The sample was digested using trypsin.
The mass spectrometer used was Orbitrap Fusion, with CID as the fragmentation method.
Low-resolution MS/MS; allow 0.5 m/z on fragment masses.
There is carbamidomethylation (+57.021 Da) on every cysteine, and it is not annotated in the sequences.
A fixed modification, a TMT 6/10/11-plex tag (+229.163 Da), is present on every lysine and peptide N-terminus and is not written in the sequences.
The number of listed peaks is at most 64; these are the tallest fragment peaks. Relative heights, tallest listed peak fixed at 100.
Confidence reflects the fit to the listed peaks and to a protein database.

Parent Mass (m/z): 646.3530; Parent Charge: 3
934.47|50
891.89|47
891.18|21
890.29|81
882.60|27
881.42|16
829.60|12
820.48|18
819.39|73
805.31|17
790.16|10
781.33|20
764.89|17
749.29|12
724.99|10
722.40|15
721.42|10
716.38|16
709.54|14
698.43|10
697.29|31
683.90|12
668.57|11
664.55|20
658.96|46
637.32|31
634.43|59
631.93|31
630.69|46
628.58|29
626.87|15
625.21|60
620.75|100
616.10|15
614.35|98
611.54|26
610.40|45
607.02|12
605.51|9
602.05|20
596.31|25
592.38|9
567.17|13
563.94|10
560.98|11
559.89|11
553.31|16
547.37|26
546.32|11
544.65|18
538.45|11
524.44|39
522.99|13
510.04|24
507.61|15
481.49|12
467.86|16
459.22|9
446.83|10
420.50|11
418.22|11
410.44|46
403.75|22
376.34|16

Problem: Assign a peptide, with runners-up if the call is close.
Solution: EFNEGQIAPPSHLIR
Assignment confidence: 99%

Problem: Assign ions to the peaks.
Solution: 410.44 y7++; 524.44 b7++; 538.45 y4; 559.89 b8++; 625.21 y5; 716.38 y13++; 722.40 y6; 749.29 b4; 790.16 y14++; 819.39 y7; 820.48 y7 M+1; 890.29 y8; 891.18 y8 M+1; 934.47 b6

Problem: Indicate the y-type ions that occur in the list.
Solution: y4, y5, y6, y7, y8, y13 and y14.

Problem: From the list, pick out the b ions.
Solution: b4, b6, b7 and b8.

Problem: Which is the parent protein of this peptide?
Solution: Tumor protein 63 (TP63, Q9H3D4), residues 252 to 266.